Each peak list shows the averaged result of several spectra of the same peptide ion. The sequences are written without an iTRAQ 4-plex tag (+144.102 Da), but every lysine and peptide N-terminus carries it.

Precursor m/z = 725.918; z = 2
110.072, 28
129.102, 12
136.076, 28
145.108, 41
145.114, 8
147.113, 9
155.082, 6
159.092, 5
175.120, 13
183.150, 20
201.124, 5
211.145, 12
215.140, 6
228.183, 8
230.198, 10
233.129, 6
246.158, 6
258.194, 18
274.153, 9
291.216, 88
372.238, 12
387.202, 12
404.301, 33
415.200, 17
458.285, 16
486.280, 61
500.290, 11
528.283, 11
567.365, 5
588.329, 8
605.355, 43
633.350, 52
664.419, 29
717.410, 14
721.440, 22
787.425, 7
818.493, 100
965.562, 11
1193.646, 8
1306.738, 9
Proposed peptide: LNNFPGPYIK (99%)
Monoisotopic mass: 1449.8224 Da
Matched intensity: 77%
Taxon: Plasmodium falciparum
Matched peaks: 291.216 = y1; 404.301 = y2; 567.365 = y3; 664.419 = y4; 721.440 = y5; 818.493 = y6; 965.562 = y7; 1193.646 = y9; 258.194 = b1; 372.238 = b2; 486.280 = b3; 633.350 = b4; 787.425 = b6; 230.198 = a1; 458.285 = a3; 605.355 = a4; 717.410 = precursor-NH3++; 155.082 = int PG; 415.200 = int PGPY; 528.283 = int PGPYI; 136.076 = imm(Y); 145.108 = cleaved tag

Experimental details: The sample comes from Plasmodium falciparum. Note that fragmentation was by HCD.